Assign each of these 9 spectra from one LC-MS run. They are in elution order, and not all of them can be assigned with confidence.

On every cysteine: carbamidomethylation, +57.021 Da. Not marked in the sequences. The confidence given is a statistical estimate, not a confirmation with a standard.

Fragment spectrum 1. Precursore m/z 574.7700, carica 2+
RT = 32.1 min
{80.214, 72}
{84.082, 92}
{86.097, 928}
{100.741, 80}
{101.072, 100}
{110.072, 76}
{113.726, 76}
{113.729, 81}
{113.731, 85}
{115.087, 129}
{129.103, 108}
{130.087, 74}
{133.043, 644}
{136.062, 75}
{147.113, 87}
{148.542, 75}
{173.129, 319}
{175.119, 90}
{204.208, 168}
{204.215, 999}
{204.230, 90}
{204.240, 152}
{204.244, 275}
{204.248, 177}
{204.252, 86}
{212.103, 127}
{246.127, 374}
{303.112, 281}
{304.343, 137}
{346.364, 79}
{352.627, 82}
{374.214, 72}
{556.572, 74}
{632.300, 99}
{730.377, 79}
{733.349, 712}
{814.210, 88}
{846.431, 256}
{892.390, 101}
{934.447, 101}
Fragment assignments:
Imm-L/I 86.097
Imm-Q 101.072
a2 115.087
Imm-C(cam) 133.043
y1 175.119
b3 303.112
y3 374.214
y5 632.300
y6 733.349
y7 846.431
Best candidate: AACLTEEAQR
Est. probability: 0.70
Could also be: another sequence or form 0.30

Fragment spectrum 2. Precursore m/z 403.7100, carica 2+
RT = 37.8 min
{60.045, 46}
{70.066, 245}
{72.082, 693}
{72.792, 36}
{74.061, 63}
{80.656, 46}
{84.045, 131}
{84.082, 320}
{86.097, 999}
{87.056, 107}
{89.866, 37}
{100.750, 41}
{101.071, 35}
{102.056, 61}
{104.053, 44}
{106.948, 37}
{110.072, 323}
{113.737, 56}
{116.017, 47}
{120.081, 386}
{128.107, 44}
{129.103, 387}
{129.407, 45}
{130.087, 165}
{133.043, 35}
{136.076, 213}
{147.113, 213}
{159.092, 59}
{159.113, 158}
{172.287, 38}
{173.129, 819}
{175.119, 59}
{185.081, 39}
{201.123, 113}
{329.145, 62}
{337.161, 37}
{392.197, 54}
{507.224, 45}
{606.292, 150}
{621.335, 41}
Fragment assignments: no ion series assigned
Best candidate: no reliable match

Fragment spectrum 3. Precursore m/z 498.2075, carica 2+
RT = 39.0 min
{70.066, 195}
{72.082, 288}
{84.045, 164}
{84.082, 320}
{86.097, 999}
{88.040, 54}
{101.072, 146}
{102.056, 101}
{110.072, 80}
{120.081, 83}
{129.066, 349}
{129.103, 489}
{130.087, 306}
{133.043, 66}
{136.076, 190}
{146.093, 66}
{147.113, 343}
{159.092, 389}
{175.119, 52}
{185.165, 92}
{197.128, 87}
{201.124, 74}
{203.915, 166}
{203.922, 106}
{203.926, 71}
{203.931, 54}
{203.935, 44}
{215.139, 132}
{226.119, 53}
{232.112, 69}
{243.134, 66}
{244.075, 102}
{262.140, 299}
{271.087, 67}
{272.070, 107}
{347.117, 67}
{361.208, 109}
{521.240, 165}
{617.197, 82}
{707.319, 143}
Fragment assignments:
Imm-V 72.082
Imm-Q-17 84.045
Imm-K-17 84.082
Imm-D 88.040
a1 101.072
y1-18 129.103
y1-17 130.087
Imm-C(cam) 133.043
y1 147.113
Imm-W 159.092
y2 262.140
b2-18 271.087
b2-17 272.070
y3 361.208
y4 521.240
b4-18 617.197
y5 707.319
Best candidate: QCWCVDK
Est. probability: 0.95
Chemical formula: C41H62N12O13S2; Order not shown by the fragments: Q1-C2

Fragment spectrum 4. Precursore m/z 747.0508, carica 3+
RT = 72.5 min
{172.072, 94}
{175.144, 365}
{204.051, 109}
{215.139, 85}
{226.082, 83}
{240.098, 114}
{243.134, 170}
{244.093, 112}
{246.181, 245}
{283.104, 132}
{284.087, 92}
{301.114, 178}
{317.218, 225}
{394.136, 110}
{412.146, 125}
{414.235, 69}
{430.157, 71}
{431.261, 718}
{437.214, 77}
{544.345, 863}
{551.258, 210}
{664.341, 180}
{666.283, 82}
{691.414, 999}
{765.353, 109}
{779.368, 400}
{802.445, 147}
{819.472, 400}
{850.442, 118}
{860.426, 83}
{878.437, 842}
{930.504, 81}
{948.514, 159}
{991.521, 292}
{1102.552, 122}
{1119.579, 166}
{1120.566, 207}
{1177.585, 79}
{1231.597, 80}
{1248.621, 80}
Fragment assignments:
b6 664.341
b7 779.368
y9-17 860.426
b9 991.521
b11 1177.585
y13-17 1231.597
y13 1248.621
Best candidate: SLSKM[+15.9949]TDLVGEKGGAGVISMDK
Est. probability: 0.35
Could also be: another sequence or form 0.65

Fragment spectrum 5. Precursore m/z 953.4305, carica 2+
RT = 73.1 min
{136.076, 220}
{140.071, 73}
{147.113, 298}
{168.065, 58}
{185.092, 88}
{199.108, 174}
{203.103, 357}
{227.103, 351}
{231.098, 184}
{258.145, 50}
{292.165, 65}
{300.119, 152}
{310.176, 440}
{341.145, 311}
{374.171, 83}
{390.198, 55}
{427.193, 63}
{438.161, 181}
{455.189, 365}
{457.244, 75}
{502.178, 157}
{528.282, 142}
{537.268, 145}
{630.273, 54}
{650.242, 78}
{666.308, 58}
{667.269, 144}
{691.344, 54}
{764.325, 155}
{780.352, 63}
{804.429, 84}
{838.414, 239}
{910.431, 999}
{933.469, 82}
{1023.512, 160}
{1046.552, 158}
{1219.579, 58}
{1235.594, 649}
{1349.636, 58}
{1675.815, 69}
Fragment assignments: no ion series assigned
Best candidate: no peptide assigned
Some peaks fit a peptide that may have been co-isolated: TEPSDSDKLELYAFYK/2 at m/z 953.46, with y1 147.113, b2 231.098, y2 310.176, y3 457.244, y4 528.282, y5 691.344, y6 804.429, y7 933.469, y8 1046.552, y14 1675.815

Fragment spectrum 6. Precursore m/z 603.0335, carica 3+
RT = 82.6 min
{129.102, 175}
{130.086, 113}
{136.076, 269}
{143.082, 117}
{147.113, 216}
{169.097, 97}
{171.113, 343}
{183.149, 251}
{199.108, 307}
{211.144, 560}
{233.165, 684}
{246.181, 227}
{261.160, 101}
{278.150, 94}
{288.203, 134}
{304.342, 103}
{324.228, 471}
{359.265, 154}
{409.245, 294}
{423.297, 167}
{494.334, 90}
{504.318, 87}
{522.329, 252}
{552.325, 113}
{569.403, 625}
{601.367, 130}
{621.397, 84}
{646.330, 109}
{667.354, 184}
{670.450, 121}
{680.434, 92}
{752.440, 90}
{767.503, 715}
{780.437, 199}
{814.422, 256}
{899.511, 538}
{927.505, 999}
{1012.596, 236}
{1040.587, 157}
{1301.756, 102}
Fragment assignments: no ion series assigned
Best candidate: not identified

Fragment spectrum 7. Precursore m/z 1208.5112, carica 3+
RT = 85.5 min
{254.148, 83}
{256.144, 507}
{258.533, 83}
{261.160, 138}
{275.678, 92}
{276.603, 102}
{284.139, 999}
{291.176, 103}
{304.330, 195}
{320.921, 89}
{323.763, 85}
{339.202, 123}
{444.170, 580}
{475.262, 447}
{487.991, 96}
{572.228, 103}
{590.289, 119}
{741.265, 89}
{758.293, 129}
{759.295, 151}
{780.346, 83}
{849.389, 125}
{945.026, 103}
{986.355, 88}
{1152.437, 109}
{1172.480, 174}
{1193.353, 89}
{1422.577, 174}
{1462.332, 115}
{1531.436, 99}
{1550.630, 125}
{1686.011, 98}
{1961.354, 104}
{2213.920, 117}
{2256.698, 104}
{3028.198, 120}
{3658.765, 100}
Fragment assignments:
b2 261.160
int(PLQ) 339.202
int(PWC) 444.170
y4 475.262
int(PWCQ) 572.228
y5 590.289
int(PWCQAD) 758.293
y7 849.389
y9 1172.480
y11 1422.577
y12 1550.630
Best candidate: FIPWCQADGSYSPLQCYQSYCYCVDRDGK
Est. probability: 0.90
Chemical formula: C158H223N41O50S4; Order not shown by the fragments: F1-I2, P3-Y17, S19-Y20, C21-Y22, C23-V24, R26-K29

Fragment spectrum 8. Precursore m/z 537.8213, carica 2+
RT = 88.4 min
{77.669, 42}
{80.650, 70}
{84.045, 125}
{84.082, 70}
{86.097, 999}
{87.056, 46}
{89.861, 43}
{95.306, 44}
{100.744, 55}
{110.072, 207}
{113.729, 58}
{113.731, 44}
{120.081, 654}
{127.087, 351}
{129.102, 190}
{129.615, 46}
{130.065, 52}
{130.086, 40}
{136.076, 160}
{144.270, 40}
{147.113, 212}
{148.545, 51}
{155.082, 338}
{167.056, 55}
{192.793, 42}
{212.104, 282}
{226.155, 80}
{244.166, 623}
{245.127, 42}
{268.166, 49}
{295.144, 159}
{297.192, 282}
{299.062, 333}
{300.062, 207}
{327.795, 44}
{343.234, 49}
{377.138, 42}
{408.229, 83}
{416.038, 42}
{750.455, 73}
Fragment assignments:
Imm-K-17 84.082
Imm-L/I 86.097
Imm-F 120.081
a2 127.087
y1-18 129.102
y1-17 130.086
y1 147.113
b2 155.082
b3 212.104
y2-18 226.155
y2 244.166
int(PGL) 268.166
int(FF) 295.144
y3 343.234
int(LFF) 408.229
y6 750.455
Best candidate: GPGLFFIVPK
Est. probability: 0.90
Chemical formula: C55H83N11O11; Order not shown by the fragments: G1-P2, F5-I7

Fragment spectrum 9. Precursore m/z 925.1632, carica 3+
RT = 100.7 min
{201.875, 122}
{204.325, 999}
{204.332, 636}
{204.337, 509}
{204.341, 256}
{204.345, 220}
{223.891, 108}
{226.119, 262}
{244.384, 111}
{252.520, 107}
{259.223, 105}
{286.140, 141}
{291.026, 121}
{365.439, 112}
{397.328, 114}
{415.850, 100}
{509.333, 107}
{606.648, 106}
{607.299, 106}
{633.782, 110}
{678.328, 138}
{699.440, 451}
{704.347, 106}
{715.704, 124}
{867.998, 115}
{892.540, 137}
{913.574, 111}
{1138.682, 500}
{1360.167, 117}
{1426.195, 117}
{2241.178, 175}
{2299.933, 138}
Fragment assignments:
b3 286.140
y7 699.440
y9 913.574
y11 1138.682
Best candidate: VGELIEDMVGYNLTTPQTLPSGVLVK
Est. probability: 0.60
Could also be: another sequence or form 0.40

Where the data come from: The protease used was trypsin. The mass spectrometer was Q Exactive.